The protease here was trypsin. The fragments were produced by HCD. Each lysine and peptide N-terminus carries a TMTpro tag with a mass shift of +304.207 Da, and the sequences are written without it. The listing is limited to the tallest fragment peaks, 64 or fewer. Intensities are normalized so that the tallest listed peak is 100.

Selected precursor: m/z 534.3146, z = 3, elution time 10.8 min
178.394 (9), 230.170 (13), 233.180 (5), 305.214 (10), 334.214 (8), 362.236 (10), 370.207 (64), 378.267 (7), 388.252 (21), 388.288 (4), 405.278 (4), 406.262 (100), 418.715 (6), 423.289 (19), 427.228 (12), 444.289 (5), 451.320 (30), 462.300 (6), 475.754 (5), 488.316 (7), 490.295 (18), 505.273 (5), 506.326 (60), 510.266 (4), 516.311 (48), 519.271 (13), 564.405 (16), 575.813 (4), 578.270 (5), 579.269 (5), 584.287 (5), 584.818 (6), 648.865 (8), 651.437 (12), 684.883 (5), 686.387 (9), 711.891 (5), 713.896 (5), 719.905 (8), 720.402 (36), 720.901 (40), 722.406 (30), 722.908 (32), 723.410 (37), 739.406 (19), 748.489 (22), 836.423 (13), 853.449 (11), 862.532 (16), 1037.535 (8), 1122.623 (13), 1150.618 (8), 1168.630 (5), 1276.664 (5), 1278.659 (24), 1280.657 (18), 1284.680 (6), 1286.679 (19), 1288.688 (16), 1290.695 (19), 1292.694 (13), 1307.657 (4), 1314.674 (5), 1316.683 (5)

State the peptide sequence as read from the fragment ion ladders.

The neutral mass of the precursor (m/z 534.3146, 3+) is 1599.922 Da.

The y ions, taken from the C-terminus, build up from water plus a proton (19.018):
y1 451.320: +432.302 = K(+304.21)
y2 564.405: +113.085 = L/I
y3 651.437: +87.032 = S
y4 748.489: +97.052 = P
y5 862.532: +114.043 = N
Taking the last y ion from MH+ leaves 738.40 = a stretch that the mass alone does not identify

The b-ion series, read from the N-terminus, with a start of 1.007 (one proton):
b? 739.406: +738.399 = a stretch that the mass alone does not identify
b? 853.449: +114.043 = N
b? 1037.535: +184.086 = a gap that may be P + S (this step gives no order)
b? 1150.618: +113.083 = L/I
Taking water and the last b ion from MH+ leaves 432.30 = K(+304.21)

Putting the steps together: <gap 738.399>NPSLK. This is not a full sequence. I and L are not distinguished.

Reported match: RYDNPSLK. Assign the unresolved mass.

[+304.2071]-RYD weighs 738.399, for the gap of 738.399.
Total: 1599.923 Da calculated, 1599.922 Da from the precursor.

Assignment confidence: 0.99
Matched peaks:
b3++ 370.207
y1+ 451.320
y4+ 748.489
b3+ 739.406
y5+ 862.532
y2+ 564.405
b4-NH3+ 836.423
b6++ 519.271
a7+ 1122.623
b4++ 427.228
y3+ 651.437
b4+ 853.449
tag ion 305.214
b7+ 1150.618
b6+ 1037.535
b4-NH3++ 418.715
b5++ 475.754
b6-H2O++ 510.266
b7++ 575.813